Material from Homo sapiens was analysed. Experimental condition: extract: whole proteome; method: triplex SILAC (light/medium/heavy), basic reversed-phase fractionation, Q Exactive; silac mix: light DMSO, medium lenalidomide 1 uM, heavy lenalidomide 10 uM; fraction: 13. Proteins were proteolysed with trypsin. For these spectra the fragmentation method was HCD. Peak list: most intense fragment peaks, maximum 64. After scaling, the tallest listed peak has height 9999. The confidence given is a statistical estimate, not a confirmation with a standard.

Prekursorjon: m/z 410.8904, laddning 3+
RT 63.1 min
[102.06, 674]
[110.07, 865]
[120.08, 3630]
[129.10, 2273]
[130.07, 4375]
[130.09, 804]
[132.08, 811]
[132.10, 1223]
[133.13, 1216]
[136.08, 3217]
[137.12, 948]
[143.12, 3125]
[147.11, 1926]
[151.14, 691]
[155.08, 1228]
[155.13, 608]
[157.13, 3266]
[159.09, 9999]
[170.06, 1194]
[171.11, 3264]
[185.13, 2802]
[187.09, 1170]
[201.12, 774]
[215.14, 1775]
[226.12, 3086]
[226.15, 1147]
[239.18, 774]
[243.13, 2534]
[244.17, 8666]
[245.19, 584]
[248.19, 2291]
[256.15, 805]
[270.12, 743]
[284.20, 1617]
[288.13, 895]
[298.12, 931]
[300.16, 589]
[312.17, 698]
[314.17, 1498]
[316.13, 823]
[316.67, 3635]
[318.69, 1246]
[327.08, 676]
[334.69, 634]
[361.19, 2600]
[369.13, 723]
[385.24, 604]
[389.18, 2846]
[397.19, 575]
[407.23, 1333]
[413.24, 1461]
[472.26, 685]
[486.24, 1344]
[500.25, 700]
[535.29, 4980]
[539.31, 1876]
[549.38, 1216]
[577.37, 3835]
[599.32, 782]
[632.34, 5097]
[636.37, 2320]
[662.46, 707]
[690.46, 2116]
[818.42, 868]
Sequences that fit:
- VAIEWPGAYPK - secure
Modified residues: none; Formula: C60H87N13O15; Calculated monoisotopic mass: 1229.6445 Da; Precursor error: +4.0 ppm; Matched intensity: 65%; Bond coverage: 8 of 10; From protein: Engulfment and cell motility protein 1 (ELMO1, Q92556); Organism: Homo sapiens; Order taken from the database: V1-A2, G7-A8
Labelled peaks:
m/z 147.11: y1+
m/z 244.17: y2+
m/z 407.23: y3+
m/z 535.29: y5+
m/z 632.34: y6+
m/z 316.67: y6++
m/z 818.42: y7+
m/z 171.11: b2+
m/z 284.20: b3+
m/z 413.24: b4+
m/z 599.32: b5+
m/z 129.10: y1-H2O+
m/z 130.09: y1-NH3+
m/z 226.15: y2-H2O+
m/z 143.12: a2+
m/z 385.24: a4+
m/z 155.08: int(PG)
m/z 157.13: int(AI-CO)
m/z 185.13: int(AI)
m/z 215.14: int(IE-CO)
m/z 226.12: int(PGA)
m/z 243.13: int(IE)
m/z 288.13: int(EW-CO)
m/z 298.12: int(EW-H2O)
m/z 314.17: int(AIE)
m/z 316.13: int(EW)
m/z 389.18: int(PGAY)
m/z 486.24: int(PGAYP)
m/z 500.25: int(AIEW)
m/z 102.06: immonium E
m/z 136.08: immonium Y
m/z 159.09: immonium W